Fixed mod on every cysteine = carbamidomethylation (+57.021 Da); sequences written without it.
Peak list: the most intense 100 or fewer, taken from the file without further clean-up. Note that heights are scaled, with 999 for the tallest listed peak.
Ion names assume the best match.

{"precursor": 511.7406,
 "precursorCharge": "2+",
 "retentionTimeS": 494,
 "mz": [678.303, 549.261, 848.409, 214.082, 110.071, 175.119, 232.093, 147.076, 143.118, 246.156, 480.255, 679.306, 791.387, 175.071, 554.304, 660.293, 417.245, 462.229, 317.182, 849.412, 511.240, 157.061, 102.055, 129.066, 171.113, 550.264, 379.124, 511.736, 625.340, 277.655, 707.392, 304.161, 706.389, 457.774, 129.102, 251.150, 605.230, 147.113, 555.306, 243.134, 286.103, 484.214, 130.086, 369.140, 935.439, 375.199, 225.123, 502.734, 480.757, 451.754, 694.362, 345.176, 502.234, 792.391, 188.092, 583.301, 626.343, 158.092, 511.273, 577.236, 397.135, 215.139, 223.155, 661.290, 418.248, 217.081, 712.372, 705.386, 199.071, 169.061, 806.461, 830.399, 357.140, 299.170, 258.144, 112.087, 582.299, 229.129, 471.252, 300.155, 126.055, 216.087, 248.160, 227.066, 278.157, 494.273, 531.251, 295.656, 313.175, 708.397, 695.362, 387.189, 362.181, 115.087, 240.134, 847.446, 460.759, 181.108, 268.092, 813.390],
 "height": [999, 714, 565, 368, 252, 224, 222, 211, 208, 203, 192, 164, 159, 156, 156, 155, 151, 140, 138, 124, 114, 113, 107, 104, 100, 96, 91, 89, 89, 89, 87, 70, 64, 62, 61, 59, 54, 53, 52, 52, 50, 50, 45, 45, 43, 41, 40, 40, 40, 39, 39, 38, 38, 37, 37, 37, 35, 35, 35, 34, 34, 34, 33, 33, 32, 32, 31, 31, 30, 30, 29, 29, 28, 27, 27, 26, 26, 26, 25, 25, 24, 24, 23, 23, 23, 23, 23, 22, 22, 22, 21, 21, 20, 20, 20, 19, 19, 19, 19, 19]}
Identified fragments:
* 102.055 = imm. E
* 112.087 = imm. R-NH3
* 143.118 = int. GL-CO
* 147.076 = a2
* 157.061 = b2-H2O
* 158.092 = y1-NH3
* 171.113 = int. GL
* 175.071 = b2
* 175.119 = y1
* 199.071 = int. ES-H2O
* 214.082 = b3-H2O
* 215.139 = int. LE-CO
* 217.081 = int. ES
* 225.123 = int. LE-H2O
* 229.129 = y2-NH3
* 232.093 = b3
* 240.134 = int. SGL-H2O
* 243.134 = int. LE
* 246.156 = y2
* 258.144 = int. SGL
* 300.155 = int. GLE
* 317.182 = a4
* 345.176 = b4
* 375.199 = y3
* 387.189 = y7-H2O++
* 462.229 = y4
* 502.734 = precursor-H2O++
* 531.251 = y5-H2O
* 549.261 = y5
* 550.264 = y5 isotope
* 660.293 = y6-H2O
* 661.290 = y6-H2O isotope
* 678.303 = y6
* 679.306 = y6 isotope
* 791.387 = y7
* 792.391 = y7 isotope
* 830.399 = y8-H2O
* 848.409 = y8
* 849.412 = y8 isotope
* 935.439 = y9
ID: SSGLESSEAR [confident, 99%]
Molecular formula: C39H67N13O19
Theoretical neutral mass: 1021.4676 Da
Precursor error: -0.9 ppm
Backbone bonds with an ion: 9 of 9
Observed mass: 1021.467 Da
Order not fixed by the main ion series: none

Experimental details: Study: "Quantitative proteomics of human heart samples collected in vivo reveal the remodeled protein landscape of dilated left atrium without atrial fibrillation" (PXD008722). The sample analysed here came from Homo sapiens. Sample details: material: right atrium biopsy; clinical group: mitral valve regurgitation; fraction: 4. Enzymatic digestion was performed using trypsin. Spectra from Q Exactive, fragmentation method HCD.